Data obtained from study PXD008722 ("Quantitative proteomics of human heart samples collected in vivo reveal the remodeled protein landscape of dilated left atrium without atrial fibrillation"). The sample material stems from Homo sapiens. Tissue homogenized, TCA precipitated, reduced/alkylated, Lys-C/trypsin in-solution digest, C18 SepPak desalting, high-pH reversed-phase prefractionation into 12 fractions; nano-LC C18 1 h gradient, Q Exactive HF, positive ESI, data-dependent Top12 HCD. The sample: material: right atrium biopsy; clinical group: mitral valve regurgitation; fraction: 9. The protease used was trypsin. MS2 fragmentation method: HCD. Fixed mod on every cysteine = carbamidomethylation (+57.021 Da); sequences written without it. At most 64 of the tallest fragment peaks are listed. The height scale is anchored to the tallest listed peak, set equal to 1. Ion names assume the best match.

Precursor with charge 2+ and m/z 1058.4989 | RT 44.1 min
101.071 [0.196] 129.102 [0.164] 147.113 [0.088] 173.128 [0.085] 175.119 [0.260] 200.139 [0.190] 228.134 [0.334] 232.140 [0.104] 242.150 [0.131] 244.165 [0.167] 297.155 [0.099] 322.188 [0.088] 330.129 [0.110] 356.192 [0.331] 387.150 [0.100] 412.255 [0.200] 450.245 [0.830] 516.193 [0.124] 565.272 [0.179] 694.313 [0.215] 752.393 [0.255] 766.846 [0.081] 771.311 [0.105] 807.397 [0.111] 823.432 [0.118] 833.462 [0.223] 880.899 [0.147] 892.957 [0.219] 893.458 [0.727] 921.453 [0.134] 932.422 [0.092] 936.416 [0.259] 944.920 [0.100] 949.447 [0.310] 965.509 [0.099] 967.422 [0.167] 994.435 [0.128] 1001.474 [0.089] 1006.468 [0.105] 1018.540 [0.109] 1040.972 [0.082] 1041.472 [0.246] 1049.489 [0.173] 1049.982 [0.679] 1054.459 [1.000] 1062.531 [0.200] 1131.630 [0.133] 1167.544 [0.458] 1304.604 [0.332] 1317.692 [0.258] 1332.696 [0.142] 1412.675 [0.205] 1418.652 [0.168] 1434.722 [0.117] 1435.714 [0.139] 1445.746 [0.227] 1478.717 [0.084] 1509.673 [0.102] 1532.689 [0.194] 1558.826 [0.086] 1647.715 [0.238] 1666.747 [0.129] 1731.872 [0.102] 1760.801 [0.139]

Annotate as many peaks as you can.
175.119 is y1 +R; 322.188 is y2 +F; 450.245 is y4 +GA; 565.272 is y5 +D; 694.313 is y6 +E; 807.397 is y7 +I; 967.422 is y8 +C; 1054.459 is y9 +S; 1167.544 is y10 +I; 1304.604 is y11 +H; 1418.652 is y12 +N; 1532.689 is y13 +N; 766.846 is y13^2; 1647.715 is y14 +D; 1760.801 is y15 +L; 880.899 is y15^2; 1001.474 is y17^2 +LQ; 228.134 is b2 +NL; 356.192 is b3 +Q; 949.447 is b8; 1062.531 is b9 +I; 1666.747 is b14; 936.416 is y16-17^2; 932.422 is b8-17; 200.139 is a2; 921.453 is a8; 1049.489 is prec-18^2; 1049.982 is prec-17^2; 242.150 is int. LQ; 101.071 is immonium Q

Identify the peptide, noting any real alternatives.
NLQLDNNHISCIEDGAFR
Match probability: 99%
Alternative assignments: none in contention

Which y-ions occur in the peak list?
y1, y2, y4, y5, y6, y7, y8, y9, y10, y11, y12, y13, y14, y15 and y17.